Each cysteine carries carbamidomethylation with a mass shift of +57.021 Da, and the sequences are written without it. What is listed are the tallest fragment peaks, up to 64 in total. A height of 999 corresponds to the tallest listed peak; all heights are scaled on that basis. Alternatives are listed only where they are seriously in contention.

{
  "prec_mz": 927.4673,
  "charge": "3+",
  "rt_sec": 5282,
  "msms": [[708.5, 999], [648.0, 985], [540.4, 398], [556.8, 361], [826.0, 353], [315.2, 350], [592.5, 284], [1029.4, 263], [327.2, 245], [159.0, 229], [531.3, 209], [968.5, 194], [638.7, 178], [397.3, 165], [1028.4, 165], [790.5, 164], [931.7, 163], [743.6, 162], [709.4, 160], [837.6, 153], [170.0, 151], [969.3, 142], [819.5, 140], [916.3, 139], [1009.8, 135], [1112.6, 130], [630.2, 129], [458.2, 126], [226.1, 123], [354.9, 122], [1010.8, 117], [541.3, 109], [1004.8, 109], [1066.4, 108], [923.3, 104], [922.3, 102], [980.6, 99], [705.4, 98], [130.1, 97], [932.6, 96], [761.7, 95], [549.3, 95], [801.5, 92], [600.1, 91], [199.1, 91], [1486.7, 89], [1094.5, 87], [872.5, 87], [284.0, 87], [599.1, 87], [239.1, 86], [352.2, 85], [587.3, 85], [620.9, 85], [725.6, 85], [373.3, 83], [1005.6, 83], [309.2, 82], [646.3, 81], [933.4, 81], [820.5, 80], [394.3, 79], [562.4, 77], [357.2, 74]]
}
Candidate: WPLTSTDDLTAGLDPTQMEPAPKPAK
Posterior probability: 0.98
Mods: none | Formula: C123H194N30O41S | Theoretical neutral mass: 2779.3738 Da | Mass error: +2.2 ppm | Intensity explained: 52% | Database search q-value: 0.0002 | Measured neutral mass: 2779.380 Da | Stretches of unproven order: W1-P2, T4-D7, G12-L13, P15-Q17, P20-A21, P22-K23, P24-K26
Annotation: 130.1 [y1-NH3] | 159.0 [imm(W)] | 284.0 [b2] | 315.2 [y3] | 354.9 [y7^2+] | 397.3 [b3] | 540.4 [y5] | 541.3 [y5 iso1] | 648.0 [y12^2+] | 705.4 [y13^2+] | 708.5 [y7] | 709.4 [y7 iso1] | 790.5 [y15^2+] | 801.5 [b7] | 819.5 [y8-H2O] | 826.0 [y16^2+] | 837.6 [y8] | 916.3 [b8] | 968.5 [y9] | 969.3 [y9 iso1] | 1029.4 [b9] | 1486.7 [b14]

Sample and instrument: Species listed for the study: Rhizobium sp. Leaf68 and Sphingomonas sp. Leaf257. Proteins were subjected to digestion with trypsin. Instrument: Orbitrap Fusion; fragmentation: HCD. Expect fragment mass errors of up to 0.5 m/z.